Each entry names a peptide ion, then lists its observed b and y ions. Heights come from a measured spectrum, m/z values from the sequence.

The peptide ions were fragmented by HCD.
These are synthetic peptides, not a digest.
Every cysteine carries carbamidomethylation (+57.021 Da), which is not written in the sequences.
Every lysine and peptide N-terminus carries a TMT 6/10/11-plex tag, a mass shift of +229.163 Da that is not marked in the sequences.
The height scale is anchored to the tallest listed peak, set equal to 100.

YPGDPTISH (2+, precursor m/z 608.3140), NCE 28
156.077, 45.0 y1
243.109, 48.0 y2
356.193, 6.0 y3
393.234, 19.0 b1
547.308, 2.0 b3
554.293, 42.0 y5
662.335, 100.0 b4
759.387, 2.0 b5
823.394, 11.0 y8
860.435, 26.0 b6
973.519, 40.0 b7
1060.551, 37.0 b8

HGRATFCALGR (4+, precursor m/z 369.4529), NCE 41
175.119, 89.0 y1
184.118, 11.0 b1++
194.122, 2.0 b3+++
212.629, 2.0 b2++
217.801, 2.0 b4+++
232.140, 100.0 y2
251.484, 5.0 b5+++
290.679, 40.0 b3++
326.198, 12.0 b4++
345.224, 82.0 y3
367.229, 18.0 b1
376.722, 41.0 b5++
416.262, 45.0 y4
424.251, 7.0 b2
450.256, 11.0 b6++
530.271, 6.0 b7++
576.292, 6.0 y5
580.352, 1.0 b3
651.389, 2.0 b4
752.436, 6.0 b5

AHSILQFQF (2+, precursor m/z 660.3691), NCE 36
166.086, 10.0 y1
294.145, 8.0 y2
301.207, 11.0 b1
319.695, 46.0 b4++
376.237, 42.0 b5++
438.266, 30.0 b2
440.266, 44.0 b6++
441.213, 2.0 y3
513.800, 9.0 b7++
525.298, 89.0 b3
638.382, 100.0 b4
751.466, 96.0 b5
879.525, 64.0 b6
1026.593, 9.0 b7

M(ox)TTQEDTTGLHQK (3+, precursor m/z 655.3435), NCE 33
321.200, 100.0 y3++
376.276, 49.0 y1
377.206, 5.0 b1
377.742, 13.0 y4++
406.253, 28.0 y5++
456.777, 24.0 y6++
478.253, 4.0 b2
504.334, 88.0 y2
507.301, 52.0 y7++
564.814, 9.0 y8++
579.301, 6.0 b3
629.335, 5.0 y9++
641.393, 77.0 y3
693.365, 2.0 y10++
707.360, 14.0 b4
730.848, 18.0 b11++
743.889, 11.0 y11++
754.477, 6.0 y4
794.412, 6.0 y12++
794.877, 12.0 b12++
811.499, 18.0 y5
836.402, 8.0 b5
912.546, 6.0 y6
951.429, 17.0 b6
1013.594, 2.0 y7
1052.477, 6.0 b7
1153.524, 3.0 b8
1210.546, 12.0 b9
1323.630, 11.0 b10